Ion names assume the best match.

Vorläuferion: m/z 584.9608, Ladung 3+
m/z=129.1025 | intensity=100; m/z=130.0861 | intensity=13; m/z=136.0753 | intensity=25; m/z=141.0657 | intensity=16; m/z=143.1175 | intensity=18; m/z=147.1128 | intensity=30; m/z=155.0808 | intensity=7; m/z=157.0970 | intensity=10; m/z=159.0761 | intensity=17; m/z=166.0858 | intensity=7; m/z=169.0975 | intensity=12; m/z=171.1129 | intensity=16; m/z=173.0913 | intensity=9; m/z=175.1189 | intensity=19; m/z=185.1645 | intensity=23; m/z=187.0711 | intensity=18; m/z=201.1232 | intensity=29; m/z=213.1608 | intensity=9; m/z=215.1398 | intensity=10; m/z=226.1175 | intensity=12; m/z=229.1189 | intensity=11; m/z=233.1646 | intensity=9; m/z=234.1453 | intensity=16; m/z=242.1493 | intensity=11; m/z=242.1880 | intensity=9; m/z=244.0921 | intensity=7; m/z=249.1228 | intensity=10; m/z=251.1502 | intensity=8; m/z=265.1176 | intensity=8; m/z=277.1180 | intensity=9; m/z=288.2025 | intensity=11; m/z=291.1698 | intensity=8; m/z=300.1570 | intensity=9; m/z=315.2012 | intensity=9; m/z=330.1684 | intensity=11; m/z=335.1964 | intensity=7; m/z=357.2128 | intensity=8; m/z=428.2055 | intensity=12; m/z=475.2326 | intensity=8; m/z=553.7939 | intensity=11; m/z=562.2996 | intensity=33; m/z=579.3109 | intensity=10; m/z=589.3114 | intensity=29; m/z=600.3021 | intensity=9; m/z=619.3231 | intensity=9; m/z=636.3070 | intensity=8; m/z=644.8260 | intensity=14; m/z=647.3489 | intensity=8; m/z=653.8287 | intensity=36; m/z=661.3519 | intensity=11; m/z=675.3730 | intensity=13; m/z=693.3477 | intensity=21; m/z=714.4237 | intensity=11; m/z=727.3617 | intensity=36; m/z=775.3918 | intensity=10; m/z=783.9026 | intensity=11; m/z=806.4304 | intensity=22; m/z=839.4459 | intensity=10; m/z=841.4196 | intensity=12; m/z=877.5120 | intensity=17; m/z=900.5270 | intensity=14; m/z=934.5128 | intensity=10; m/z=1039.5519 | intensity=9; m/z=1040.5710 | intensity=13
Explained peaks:
y1-H2O+ 129.10
y1-NH3+ 130.09
y1+ 147.11
a2+ 159.08
b2+ 187.07
y2+ 234.15
internal AGD 244.09
b3+ 300.16
y3+ 335.20
internal DKI 357.21
y11++ 553.79
y12++ 589.31
y13-H2O++ 644.83
y13++ 653.83
y7+ 693.35
y14++ 727.36
y15-NH3++ 775.39
y15++ 783.90
y8+ 806.43
y16++ 841.42
y9+ 934.51
Rank 1: ADIFEAGDKIDATATSK
ID confidence: 99%
Calculated mass: 1751.8578 Da; Precursor error: +1.6 ppm; Share of listed intensity explained: 45%; Bonds covered: 12 of 16; Measured neutral mass: 1751.861 Da; Order taken from the database: G7-D8, D11-A14

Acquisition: The study's record names Anaerostipes caccae and Pseudoramibacter alactolyticus. Recorded for this sample: material: cells; time: mid-exponential phase. Protein digestion was performed with trypsin. The peptide ions were fragmented by HCD; the mass spectrometer was Q Exactive.